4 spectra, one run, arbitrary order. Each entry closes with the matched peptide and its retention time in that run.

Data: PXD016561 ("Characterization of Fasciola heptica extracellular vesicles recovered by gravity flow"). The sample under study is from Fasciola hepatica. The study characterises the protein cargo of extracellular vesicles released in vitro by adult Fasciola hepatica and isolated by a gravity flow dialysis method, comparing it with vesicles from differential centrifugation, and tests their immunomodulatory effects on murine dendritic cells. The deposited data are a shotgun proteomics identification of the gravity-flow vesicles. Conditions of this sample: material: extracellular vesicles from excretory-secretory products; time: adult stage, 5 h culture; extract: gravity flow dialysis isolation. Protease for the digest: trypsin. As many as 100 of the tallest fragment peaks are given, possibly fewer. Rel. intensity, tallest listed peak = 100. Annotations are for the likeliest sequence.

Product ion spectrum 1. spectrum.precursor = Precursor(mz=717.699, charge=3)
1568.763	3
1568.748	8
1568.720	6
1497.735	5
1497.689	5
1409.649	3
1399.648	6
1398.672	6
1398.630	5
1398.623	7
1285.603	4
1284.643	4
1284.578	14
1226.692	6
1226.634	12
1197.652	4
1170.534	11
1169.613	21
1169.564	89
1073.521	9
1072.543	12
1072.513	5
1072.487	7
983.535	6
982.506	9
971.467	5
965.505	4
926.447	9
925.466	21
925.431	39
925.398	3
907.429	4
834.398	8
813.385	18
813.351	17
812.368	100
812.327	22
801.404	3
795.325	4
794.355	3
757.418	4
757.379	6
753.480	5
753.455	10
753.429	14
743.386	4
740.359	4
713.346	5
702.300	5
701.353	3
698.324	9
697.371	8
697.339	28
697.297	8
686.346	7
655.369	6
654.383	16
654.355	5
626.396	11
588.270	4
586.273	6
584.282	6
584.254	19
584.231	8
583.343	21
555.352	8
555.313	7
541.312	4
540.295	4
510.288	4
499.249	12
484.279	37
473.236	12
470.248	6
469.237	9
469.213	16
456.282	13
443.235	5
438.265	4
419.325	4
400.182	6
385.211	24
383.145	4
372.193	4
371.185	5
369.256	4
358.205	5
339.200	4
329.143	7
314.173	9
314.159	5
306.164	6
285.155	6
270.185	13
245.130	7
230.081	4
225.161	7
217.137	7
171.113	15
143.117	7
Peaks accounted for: 143.117 is a2, 171.113 is b2, 245.130 is int. PF, 270.185 is b3, 285.155 is int. AVN, 306.164 is y2, 314.173 is int. VDV, 329.143 is int. VND, 385.211 is b4, 400.182 is int. AVND, 456.282 is a5, 473.236 is int. DPFI, 484.279 is b5, 555.352 is a6, 583.343 is b6, 584.254 is y4, 654.383 is b7, 697.339 is y5, 701.353 is int. PFIDLD, 740.359 is y12-H2O^2, 753.455 is b8, 794.355 is y6-H2O, 795.325 is y6-NH3, 812.368 is y6, 834.398 is y14^2, 907.429 is y7-H2O, 925.431 is y7, 965.505 is b10-NH3, 982.506 is b10, 1072.513 is y8, 1169.564 is y9, 1226.634 is b12, 1284.578 is y10, 1398.630 is y11, 1497.689 is y12, 1568.748 is y13
Best match: GIVDVVAVNDPFIDLDYMR, 99%
tR = 122.7 min

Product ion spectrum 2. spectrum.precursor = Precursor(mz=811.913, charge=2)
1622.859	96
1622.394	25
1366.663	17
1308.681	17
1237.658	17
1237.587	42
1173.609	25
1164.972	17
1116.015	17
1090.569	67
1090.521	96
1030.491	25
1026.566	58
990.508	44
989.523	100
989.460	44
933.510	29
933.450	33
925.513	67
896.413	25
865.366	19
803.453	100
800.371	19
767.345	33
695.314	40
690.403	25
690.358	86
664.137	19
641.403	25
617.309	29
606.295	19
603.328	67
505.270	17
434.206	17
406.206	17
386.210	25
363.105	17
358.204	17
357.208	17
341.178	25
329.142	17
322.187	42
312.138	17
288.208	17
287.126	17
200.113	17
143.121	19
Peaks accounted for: 143.121 is a2, 288.208 is y2, 386.210 is b5, 603.328 is y5, 690.358 is y6, 803.453 is y7, 989.523 is y9, 1026.566 is y10-CH4SO, 1090.569 is y10, 1237.658 is y11, 1308.681 is y12
Best match: VASGAFTGEISPAM[Oxidation]IR, 99%
tR = 77.1 min

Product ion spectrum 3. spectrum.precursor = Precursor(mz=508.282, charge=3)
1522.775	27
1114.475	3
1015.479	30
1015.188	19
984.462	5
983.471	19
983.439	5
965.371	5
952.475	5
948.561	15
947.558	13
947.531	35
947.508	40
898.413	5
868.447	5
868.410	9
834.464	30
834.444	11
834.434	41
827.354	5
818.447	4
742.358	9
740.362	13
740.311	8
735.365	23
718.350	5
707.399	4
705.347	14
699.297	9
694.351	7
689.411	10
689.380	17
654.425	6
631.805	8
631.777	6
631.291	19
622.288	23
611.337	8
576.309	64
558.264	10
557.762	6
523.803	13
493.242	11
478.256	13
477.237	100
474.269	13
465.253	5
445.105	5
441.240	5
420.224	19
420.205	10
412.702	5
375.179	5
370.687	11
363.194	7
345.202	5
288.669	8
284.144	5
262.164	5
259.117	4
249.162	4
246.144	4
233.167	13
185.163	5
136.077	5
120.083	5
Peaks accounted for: 345.202 is y7^2, 363.194 is y3, 420.224 is y4, 465.253 is a4, 474.269 is b8^2, 477.237 is y5, 493.242 is b4, 523.803 is b9^2, 576.309 is y6, 622.288 is b5, 718.350 is b6-NH3, 735.365 is b6, 834.444 is b7, 947.531 is b8
Best match: NQIHEIVLVGGSTR, 99%
tR = 57.9 min

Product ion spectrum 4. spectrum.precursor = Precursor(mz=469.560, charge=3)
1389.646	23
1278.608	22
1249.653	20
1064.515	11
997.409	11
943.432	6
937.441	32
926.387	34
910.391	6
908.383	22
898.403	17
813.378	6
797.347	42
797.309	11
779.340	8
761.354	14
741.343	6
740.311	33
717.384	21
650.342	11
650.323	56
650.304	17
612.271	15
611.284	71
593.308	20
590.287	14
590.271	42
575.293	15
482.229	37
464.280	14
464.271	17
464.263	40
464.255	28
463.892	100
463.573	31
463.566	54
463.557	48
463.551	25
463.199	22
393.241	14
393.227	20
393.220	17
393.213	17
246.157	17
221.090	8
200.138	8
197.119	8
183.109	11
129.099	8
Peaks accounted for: 197.119 is y3^2, 200.138 is a2, 246.157 is y2, 393.227 is y3, 463.199 is b8-H2O^2, 463.557 is parent-H2O^3, 463.892 is parent-NH3^3, 464.263 is y4, 482.229 is b4-NH3, 575.293 is y5-H2O, 590.271 is y10^2, 593.308 is y5, 611.284 is b5-NH3, 650.323 is y6, 740.311 is b6-NH3, 761.354 is y7-H2O, 797.347 is b7-NH3, 926.387 is b8-NH3, 997.409 is b9-NH3, 1064.515 is y9, 1278.608 is y11
Best match: QVDREEGEAFAR, 99%
tR = 33.7 min